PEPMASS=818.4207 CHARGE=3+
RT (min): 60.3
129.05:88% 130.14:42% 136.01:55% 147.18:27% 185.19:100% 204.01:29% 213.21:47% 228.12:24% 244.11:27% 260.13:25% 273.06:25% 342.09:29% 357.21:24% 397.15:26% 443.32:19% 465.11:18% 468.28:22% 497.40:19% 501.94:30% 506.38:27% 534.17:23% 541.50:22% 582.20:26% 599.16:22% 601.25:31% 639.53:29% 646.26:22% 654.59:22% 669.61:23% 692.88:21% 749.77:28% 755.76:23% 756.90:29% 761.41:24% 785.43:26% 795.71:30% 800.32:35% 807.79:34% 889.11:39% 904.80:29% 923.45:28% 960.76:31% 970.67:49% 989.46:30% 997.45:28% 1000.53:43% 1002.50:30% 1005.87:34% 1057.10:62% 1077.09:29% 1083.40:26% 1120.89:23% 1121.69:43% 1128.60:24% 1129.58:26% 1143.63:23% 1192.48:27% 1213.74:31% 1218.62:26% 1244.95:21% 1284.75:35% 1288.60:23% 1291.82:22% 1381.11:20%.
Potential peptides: {"VLETAYYDTLGVKPNSTPDELK": 0.99}
Calculated monoisotopic mass: 2452.2373 Da
Precursor error: +1.2 ppm
Backbone bonds with an ion: 13 of 21
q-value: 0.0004
Protein match: DnaJ homolog subfamily A member 1 (dnaja1.S, A0A974DST7)
Position in protein: 2-23
Measured neutral mass: 2452.240 Da
Peak annotations:
a2: 185.19
y1-H2O: 129.05
imm Y: 136.01
y17^2+: 970.67
b2: 213.21
y9: 1000.53
y16^2+: 889.11
y12: 1284.75
y18^2+: 1005.87
y15^2+: 807.79
y5: 601.25
b3: 342.09
y1: 147.18
y21^3+: 785.43
y2: 260.13
y10: 1128.60
b12-H2O^2+: 654.59
b4: 443.32

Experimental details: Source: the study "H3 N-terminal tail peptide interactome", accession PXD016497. The sample is from Xenopus laevis. Conditions of this sample: material: egg extract; extract: biotinylated H3.3 N-terminal tail peptide pull-down, streptavidin beads. The proteins had been digested by trypsin. Instrument = Orbitrap Fusion; fragmentation = HCD. Fragment m/z values are accurate only to about 0.5.